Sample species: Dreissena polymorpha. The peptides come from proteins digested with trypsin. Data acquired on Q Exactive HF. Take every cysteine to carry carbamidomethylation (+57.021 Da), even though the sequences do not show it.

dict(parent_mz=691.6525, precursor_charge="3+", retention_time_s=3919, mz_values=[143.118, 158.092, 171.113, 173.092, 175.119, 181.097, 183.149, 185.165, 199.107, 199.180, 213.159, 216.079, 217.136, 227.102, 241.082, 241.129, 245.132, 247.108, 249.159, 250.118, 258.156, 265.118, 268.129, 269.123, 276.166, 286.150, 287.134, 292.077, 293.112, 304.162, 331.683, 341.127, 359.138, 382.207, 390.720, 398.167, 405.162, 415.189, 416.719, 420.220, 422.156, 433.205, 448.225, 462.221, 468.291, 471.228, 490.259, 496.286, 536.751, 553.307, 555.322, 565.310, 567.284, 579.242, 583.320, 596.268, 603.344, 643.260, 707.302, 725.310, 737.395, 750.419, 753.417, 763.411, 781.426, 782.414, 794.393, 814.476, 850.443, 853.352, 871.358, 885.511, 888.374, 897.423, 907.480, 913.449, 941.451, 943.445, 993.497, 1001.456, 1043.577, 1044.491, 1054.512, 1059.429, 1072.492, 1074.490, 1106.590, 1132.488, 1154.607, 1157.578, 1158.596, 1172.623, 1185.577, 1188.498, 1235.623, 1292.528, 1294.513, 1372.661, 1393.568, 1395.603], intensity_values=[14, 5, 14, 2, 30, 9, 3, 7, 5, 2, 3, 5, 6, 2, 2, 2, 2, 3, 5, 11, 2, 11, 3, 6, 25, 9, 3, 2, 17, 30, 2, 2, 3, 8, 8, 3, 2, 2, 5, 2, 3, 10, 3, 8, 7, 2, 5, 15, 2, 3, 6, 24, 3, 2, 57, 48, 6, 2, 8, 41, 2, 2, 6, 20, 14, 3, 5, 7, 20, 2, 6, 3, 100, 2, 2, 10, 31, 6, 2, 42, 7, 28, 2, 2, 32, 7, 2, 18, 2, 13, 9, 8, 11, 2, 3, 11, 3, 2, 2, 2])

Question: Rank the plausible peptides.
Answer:
#1 REPLSPTCMLYEYEER (99%)

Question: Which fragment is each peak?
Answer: {"y1-NH3": 158.092, "internal-PT-CO": 171.113, "y1": 175.119, "internal-PT-H2O": 181.097, "internal-PT": 199.107, "internal-ML-CO": 217.136, "internal-EP": 227.102, "internal-ML": 245.132, "a2": 258.156, "internal-YE-CO": 265.118, "b2-NH3": 269.123, "b2": 286.150, "y2-NH3": 287.134, "internal-CM": 292.077, "internal-YE": 293.112, "y2": 304.162, "b6-H2O 2+": 331.683, "internal-PTC-H2O": 341.127, "internal-PTC": 359.138, "b7-H2O 2+": 382.207, "internal-CML": 405.162, "internal-EYE": 422.156, "y3": 433.205, "b8-H2O 2+": 462.221, "a4": 468.291, "b8 2+": 471.228, "b4": 496.286, "b9 2+": 536.751, "a5": 555.322, "b5-H2O": 565.310, "y4-NH3": 579.242, "b5": 583.320, "y4": 596.268, "y5-H2O": 707.302, "y5": 725.310, "b7-H2O": 763.411, "b7": 781.426, "y6": 888.374, "b8": 941.451, "y7": 1001.456, "a9": 1044.491, "b9": 1072.492, "y8": 1132.488, "a10": 1157.578, "b10": 1185.577, "y9": 1292.528, "y10": 1393.568}

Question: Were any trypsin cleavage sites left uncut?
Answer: The count is 1, after R1.

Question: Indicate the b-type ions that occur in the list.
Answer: b2, b4, b5, b7, b8, b9 and b10.